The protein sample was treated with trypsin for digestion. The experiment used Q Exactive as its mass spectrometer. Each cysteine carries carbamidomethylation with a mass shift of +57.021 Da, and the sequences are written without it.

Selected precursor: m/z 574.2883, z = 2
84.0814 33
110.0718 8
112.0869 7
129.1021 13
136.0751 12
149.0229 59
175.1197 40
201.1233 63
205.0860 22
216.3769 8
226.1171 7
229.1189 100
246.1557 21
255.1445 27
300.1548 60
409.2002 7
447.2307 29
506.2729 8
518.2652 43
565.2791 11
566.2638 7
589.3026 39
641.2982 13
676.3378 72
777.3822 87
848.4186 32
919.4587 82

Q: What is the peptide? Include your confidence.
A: VEAATSAAGGGTR
Conf.: 0.99
Runners-up: none

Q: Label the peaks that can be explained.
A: 175.1197 y1+ +R | 447.2307 y5+ | 518.2652 y6+ +A | 589.3026 y7+ +A | 676.3378 y8+ +S | 777.3822 y9+ +T | 848.4186 y10+ +A | 919.4587 y11+ +A | 229.1189 b2+ +VE | 300.1548 b3+ +A | 201.1233 a2+ | 565.2791 precursor-H2O++ | 112.0869 immonium R-NH3

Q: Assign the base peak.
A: The peak at m/z 229.1189 belongs to b2+, i.e. the first 2 residues (VE), charge 1+.

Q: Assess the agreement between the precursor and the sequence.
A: Calc. m/z 574.2887, error -0.8 ppm.

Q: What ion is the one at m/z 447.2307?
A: The peak at m/z 447.2307 is assigned to y5+, which represents the last 5 residues (GGGTR), charge 1+.